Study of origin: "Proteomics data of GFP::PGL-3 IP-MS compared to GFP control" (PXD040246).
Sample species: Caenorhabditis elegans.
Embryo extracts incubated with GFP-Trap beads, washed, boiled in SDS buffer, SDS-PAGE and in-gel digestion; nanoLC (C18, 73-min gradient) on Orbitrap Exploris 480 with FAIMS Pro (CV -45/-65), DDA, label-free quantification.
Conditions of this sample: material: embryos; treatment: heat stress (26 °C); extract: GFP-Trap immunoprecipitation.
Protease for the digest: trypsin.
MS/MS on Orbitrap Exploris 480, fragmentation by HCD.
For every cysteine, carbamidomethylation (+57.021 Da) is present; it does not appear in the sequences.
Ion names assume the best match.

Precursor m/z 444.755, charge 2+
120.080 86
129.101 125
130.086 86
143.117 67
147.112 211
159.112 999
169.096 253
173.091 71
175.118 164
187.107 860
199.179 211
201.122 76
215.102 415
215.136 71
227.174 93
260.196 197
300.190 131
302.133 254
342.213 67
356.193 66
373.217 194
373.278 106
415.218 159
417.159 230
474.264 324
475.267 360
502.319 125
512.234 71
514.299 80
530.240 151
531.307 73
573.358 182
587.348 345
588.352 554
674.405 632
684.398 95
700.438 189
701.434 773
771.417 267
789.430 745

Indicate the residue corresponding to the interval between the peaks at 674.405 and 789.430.
Peak-to-peak difference 115.025; matches aspartate (D), residue mass 115.027.

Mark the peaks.
y1	147.112
y2	260.196
y3	373.278
y4	502.319
y5	573.358
y6	674.405
y7	789.430
b2	215.102
y1-H2O	129.101
y1-NH3	130.086
y7-H2O	771.417
a2	187.107
int. TAE	302.133
int. TAEI	415.218
int. DTAE	417.159

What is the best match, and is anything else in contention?
VDTAEIIK
Certainty: 99%